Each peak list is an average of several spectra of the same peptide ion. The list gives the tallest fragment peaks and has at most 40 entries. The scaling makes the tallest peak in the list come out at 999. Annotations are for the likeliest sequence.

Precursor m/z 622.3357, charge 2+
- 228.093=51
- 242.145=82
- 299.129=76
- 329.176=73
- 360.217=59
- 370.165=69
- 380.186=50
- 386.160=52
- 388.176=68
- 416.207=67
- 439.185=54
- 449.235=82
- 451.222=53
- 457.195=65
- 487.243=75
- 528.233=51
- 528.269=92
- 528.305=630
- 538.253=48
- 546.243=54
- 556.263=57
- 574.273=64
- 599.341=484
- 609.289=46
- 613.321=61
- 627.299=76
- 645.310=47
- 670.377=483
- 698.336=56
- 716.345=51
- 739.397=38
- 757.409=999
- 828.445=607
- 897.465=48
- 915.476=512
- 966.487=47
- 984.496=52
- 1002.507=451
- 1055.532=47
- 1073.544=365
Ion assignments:
360.22,y4
528.31,y6 +PA
599.34,y7 +A
670.38,y8 +A
757.41,y9 +S
828.45,y10 +A
915.48,y11 +S
1002.51,y12 +S
1073.54,y13 +A
242.15,b3 +AVA
329.18,b4 +S
416.21,b5 +S
487.24,b6 +A
574.27,b7 +S
645.31,b8 +A
716.35,b9 +A
739.40,y9-H2O
897.47,y11-H2O
449.24,y11-H2O 2+
984.50,y12-H2O
1055.53,y13-H2O
528.27,y13-H2O 2+
556.26,b7-H2O
627.30,b8-H2O
698.34,b9-H2O
613.32,p-H2O 2+
Putative peptide: AVASSASAAPAAAAK (confidence 0.99)
Modifications: none
Formula: C52H90N16O19
Matched intensity: 88%
Bond coverage: 9 of 14
Order not fixed by the main ion series: A1-V2, P10-A11, A12-K15

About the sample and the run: Sample from Zea mays. Dissociation method: CID.